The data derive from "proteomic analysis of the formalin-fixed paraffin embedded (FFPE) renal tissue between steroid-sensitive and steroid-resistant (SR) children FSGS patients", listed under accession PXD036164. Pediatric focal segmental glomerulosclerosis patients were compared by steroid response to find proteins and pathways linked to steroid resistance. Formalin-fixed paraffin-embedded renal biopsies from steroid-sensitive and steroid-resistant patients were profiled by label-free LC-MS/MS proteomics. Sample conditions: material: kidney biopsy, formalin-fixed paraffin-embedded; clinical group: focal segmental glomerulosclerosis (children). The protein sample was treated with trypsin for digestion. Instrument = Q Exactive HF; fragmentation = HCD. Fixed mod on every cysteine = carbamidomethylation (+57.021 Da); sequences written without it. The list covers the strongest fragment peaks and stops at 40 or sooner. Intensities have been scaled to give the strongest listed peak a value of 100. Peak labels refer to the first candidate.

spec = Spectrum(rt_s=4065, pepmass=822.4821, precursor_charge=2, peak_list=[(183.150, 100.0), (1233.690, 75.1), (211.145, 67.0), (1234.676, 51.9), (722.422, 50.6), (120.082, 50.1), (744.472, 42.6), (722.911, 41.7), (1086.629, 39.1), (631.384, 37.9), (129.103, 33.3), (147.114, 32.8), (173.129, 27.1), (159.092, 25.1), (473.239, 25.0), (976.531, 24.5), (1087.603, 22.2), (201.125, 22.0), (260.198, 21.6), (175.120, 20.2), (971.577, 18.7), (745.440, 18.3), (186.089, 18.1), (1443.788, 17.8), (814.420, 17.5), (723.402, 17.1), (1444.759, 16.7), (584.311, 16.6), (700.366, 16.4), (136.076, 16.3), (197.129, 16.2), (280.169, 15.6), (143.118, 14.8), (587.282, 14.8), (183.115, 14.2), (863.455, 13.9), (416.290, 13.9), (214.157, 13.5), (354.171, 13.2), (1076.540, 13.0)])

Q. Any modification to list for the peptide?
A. No modification to report.

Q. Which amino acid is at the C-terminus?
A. That is lysine (K).

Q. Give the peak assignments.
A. 147.114 [y1]; 260.198 [y2]; 416.290 [y4]; 631.384 [y6]; 744.472 [y7]; 1086.629 [y10]; 1233.690 [y11]; 722.422 [y13++]; 201.125 [b2]; 129.103 [y1-H2O]; 183.115 [b2-H2O]; 280.169 [b3-H2O]; 173.129 [a2]; 183.150 [int PI-CO]; 186.089 [int QG]; 211.145 [int PI]; 587.282 [int PIFDN]; 120.082 [imm. F]

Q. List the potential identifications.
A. VTPIFDNIISQGVLK (confidence 0.99)

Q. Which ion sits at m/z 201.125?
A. m/z 201.125 is identified as b2, representing the first 2 residues (VT), charge 1+.